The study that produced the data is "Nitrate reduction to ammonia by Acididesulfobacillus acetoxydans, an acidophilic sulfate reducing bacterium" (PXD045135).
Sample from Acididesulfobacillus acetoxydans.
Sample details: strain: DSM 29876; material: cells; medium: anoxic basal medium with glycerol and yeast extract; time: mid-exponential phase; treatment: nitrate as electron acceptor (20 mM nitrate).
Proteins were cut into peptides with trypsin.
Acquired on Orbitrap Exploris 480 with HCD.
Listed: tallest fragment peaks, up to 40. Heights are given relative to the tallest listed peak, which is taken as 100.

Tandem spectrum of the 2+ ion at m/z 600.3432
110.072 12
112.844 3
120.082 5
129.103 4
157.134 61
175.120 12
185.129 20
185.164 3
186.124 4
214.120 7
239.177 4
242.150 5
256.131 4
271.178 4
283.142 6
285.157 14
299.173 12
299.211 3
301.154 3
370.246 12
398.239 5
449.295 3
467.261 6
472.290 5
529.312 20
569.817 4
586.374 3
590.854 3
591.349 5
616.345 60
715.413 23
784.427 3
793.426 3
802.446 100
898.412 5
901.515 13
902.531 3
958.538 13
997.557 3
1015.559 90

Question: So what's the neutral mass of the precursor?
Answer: The value is 1198.672 Da, the product of (m/z − 1.00728) and 2.

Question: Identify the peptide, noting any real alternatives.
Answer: AIGGVSVSGPSIR
Est. probability: 99%

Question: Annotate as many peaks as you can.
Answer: 802.446 y8, 1015.559 y11, 157.134 a2, 616.345 y6, 715.413 y7, 529.312 y5, 185.129 b2, 901.515 y9, 958.538 y10, 175.120 y1, 299.173 b4, 370.246 a5, 214.120 internal GGV, 467.261 b6-H2O, 472.290 y4, 398.239 b5, 242.150 b3, 271.178 y2-NH3, 301.154 internal GGVS, 997.557 y11-H2O

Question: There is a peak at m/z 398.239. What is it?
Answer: m/z 398.239 represents b5, namely the first 5 residues (AIGGV), charge 1+.

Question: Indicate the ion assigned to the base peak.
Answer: Ion: y8. m/z: 802.446. Corresponds to the last 8 residues (SVSGPSIR), charge 1+.

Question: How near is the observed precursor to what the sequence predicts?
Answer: Expected m/z 600.3408; deviation +4.0 ppm.